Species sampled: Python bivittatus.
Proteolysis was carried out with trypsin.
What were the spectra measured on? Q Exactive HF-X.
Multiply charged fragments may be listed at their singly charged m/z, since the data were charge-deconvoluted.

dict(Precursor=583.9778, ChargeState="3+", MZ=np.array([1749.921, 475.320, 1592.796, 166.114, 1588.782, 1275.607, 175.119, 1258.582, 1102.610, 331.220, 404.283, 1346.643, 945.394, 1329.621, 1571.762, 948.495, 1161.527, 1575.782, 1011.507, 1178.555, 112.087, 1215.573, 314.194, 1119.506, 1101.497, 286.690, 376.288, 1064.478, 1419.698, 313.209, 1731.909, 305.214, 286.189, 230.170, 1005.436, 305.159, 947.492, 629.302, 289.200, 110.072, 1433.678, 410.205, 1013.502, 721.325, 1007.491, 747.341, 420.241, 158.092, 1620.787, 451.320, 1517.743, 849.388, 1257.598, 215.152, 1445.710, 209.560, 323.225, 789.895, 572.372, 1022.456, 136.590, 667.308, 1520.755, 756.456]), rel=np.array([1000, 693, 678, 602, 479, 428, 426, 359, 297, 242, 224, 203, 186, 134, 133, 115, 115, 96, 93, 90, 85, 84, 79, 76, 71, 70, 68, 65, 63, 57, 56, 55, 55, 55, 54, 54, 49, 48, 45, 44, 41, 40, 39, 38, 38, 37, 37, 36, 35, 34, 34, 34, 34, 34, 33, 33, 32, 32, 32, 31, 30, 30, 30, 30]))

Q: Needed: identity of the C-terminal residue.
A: Arginine, written R.

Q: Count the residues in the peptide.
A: Length: 12 residues.

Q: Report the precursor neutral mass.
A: (m/z − 1.00728) × 3 = 1748.912 Da.

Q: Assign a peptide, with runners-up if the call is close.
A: [TMTpro]-VAPPSQQEYDRR
Match probability: 0.99

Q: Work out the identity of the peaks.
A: 112.087 -> immonium R-NH3; 158.092 -> y1-NH3; 166.114 -> y2^2; 175.119 -> y1; 305.159 -> y4^2; 305.214 -> cleaved tag; 313.209 -> y2-H2O; 314.194 -> y2-NH3; 331.220 -> y2; 376.288 -> a1; 404.283 -> b1; 410.205 -> int. PPSQ; 475.320 -> b2; 572.372 -> b3; 629.302 -> y10-H2O^2; 667.308 -> int. PPSQQE; 721.325 -> y5-NH3; 756.456 -> b5; 849.388 -> y6-NH3; 1064.478 -> y8-NH3; 1161.527 -> y9-NH3; 1178.555 -> y9; 1257.598 -> y10-H2O; 1258.582 -> y10-NH3; 1275.607 -> y10; 1329.621 -> y11-NH3; 1346.643 -> y11; 1419.698 -> b10; 1749.921 -> precursor

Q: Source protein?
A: Epidermal growth factor receptor kinase substrate 8-like protein 2 (EPS8L2, A0A9F5N610), residues 180 to 191.

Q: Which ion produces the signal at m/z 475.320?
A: m/z 475.320: b2, the first 2 residues (VA), charge 1+.